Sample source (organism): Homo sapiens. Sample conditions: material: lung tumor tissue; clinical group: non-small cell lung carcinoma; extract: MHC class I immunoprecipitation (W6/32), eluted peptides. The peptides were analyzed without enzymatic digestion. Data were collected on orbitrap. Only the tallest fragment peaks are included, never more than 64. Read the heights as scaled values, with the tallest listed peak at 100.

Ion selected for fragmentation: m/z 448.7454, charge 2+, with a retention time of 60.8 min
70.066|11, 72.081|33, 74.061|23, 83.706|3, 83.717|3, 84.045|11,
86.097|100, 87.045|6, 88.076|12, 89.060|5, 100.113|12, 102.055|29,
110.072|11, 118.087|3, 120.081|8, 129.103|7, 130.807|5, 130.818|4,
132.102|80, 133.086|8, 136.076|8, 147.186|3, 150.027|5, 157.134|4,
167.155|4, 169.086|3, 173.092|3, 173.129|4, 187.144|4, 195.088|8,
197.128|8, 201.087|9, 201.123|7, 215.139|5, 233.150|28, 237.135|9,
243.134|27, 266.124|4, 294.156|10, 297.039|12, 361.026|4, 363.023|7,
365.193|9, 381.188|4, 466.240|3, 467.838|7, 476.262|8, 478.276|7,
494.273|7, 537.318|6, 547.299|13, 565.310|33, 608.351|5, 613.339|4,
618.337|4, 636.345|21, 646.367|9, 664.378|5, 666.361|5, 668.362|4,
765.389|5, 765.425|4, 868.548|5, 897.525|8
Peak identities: [(72.081, "imm(V)"), (84.045, "imm(E-H2O)"), (86.097, "imm(L/I)"), (102.055, "imm(E)"), (110.072, "imm(H)"), (132.102, "y1"), (173.092, "internal AE-CO"), (173.129, "internal SL-CO"), (195.088, "b2"), (201.087, "internal AE"), (201.123, "internal SL"), (243.134, "y2-H2O"), (294.156, "b3"), (381.188, "b4"), (476.262, "b5-H2O"), (494.273, "b5"), (537.318, "a6"), (547.299, "b6-H2O"), (565.310, "b6"), (608.351, "a7"), (618.337, "b7-H2O"), (636.345, "b7"), (765.389, "b8")]
Proposed peptide: GHVSLAAEL, high
Elemental formula: C39H65N11O13 | Precursor mass error: -0.1 ppm | Protein: E3 SUMO-protein ligase RanBP2 (RANBP2, P49792) | Location: 3050-3058 | Species: Homo sapiens
Apparently also in the isolation window: VHQLSVTL [z=2] - y2 233.150, b2 237.135, b3 365.193, b4 478.276, b6 664.378, b7 765.425